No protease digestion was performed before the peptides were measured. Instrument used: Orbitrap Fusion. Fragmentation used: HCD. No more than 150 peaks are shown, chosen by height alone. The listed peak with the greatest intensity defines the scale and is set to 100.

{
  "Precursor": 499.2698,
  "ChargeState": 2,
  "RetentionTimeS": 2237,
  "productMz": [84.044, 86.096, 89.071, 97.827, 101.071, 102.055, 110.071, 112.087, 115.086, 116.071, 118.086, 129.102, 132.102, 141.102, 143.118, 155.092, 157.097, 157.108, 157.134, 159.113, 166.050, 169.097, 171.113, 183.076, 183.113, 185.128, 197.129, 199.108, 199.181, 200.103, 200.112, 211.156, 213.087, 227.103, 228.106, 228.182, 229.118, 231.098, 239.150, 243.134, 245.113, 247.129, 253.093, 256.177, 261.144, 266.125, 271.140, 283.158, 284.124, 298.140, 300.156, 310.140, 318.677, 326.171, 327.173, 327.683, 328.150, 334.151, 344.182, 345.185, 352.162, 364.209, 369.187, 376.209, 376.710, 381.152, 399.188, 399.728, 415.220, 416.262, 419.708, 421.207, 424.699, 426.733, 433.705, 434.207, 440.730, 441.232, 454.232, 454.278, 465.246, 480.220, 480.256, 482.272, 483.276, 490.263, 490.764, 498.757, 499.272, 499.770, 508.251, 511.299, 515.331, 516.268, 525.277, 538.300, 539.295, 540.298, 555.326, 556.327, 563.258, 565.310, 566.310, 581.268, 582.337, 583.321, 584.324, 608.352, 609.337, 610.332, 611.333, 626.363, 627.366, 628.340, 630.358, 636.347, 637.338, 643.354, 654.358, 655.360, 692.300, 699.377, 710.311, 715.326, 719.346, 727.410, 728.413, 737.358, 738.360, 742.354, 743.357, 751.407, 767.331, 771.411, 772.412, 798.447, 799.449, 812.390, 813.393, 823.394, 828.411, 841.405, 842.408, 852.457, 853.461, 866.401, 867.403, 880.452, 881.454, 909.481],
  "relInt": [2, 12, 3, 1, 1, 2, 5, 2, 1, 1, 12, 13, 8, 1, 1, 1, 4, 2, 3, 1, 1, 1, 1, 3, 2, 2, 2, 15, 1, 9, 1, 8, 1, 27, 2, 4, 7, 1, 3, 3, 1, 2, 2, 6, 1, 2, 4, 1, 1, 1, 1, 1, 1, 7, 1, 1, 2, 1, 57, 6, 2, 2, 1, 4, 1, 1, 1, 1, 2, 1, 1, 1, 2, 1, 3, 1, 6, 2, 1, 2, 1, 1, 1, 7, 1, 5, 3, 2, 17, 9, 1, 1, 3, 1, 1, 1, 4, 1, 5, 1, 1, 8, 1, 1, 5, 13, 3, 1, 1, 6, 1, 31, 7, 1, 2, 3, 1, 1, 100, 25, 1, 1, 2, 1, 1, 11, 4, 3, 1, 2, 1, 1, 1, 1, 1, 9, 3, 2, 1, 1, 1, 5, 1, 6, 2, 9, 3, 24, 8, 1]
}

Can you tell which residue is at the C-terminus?
Valine [V].

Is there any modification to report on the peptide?
None to report.

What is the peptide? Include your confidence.
RVPETAPEV
P(correct): 99%
Other possibilities: n/a

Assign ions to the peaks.
y1+ +V at 118.086, y2+ +E at 247.129, y3+ +P at 344.182, y4+ +A at 415.220, y5+ +T at 516.268, b2+ +RV at 256.177, b4+ +PE at 482.272, b5+ +T at 583.321, b6+ +A at 654.358, b6++ at 327.683, b7+ +P at 751.407, b7++ at 376.209, b8+ +E at 880.452, b8++ at 440.730, y2-H2O+ at 229.118, y3-H2O+ at 326.171, b2-NH3+ at 239.150, b4-NH3+ at 465.246, b5-H2O+ at 565.310, b5-H2O++ at 283.158, b6-H2O+ at 636.347, b6-H2O++ at 318.677, a2+ at 228.182, a4+ at 454.278, a5+ at 555.326, a6+ at 626.363, a8+ at 852.457, parent-H2O++ at 490.263, parent++ at 499.272, internal AP-CO at 141.102, internal AP at 169.097, internal VP at 197.129, internal PE-CO at 199.108, internal ET-H2O at 213.087, internal PE at 227.103, internal ET at 231.098, internal APE at 298.140, internal PET-H2O at 310.140, internal PET at 328.150, internal PETA at 399.188, imm. E-H2O at 84.044, imm. E at 102.055, imm. R-NH3 at 112.087, internal PE-CO iso1 at 200.112, internal PE iso1 at 228.106, y3-H2O+ iso1 at 327.173, y3+ iso1 at 345.185, b7++ iso1 at 376.710, b8++ iso1 at 441.232, b4+ iso1 at 483.276, parent-H2O++ iso1 at 490.764, parent++ iso1 at 499.770, a5+ iso1 at 556.327, b5-H2O+ iso1 at 566.310, b5+ iso1 at 584.324, a6+ iso1 at 627.366, b6+ iso1 at 655.360, a8+ iso1 at 853.461, b8+ iso1 at 881.454
Probable second peptide in the scan: ALDATHQQL (2+, m/z 498.76): y1+ at 132.102, b2+ at 185.128, b3+ at 300.156, y4+ at 525.277, b7+ at 737.358, y7+ at 812.390